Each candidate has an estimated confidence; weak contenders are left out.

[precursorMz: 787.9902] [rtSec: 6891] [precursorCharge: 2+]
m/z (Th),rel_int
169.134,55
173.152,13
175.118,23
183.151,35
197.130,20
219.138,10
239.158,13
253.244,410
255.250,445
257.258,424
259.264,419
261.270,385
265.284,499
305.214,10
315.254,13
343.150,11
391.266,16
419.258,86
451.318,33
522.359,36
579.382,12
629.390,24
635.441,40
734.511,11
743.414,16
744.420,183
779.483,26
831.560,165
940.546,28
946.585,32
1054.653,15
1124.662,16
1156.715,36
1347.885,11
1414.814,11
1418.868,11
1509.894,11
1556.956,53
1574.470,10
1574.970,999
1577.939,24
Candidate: (+304.21)-NPLDPVLAK(+304.21)
Estimated confidence: 0.99
Other contenders: none
Modifications: a TMTpro tag on the N-terminus and a TMTpro tag on K9 | Theoretical neutral mass: 1573.9689 Da | Precursor error: -1.9 ppm | Intensity explained: 37% | Observed mass: 1573.966 Da | Cleavage: one end was not made by the enzyme | Residues the ladder does not order: P2-L3
Ion assignments: 305.214 cleaved tag, 391.266 a1, 419.258 b1, 451.318 y1, 522.359 y2, 629.390 b3, 635.441 y3, 734.511 y4, 744.420 b4, 779.483 p-NH3++, 831.560 y5, 940.546 b6, 946.585 y6, 1124.662 b8, 1156.715 y8, 1574.970 p

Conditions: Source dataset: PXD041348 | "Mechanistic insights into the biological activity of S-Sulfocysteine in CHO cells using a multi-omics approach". The sample material stems from Cricetulus griseus. Sample details: run type: fraction series; strain: CHO-K1 GS; material: cells; extract: tryptic peptides, high pH reversed-phase fraction; fraction: fraction 3. Cleaved with trypsin. Acquired on timsTOF Pro.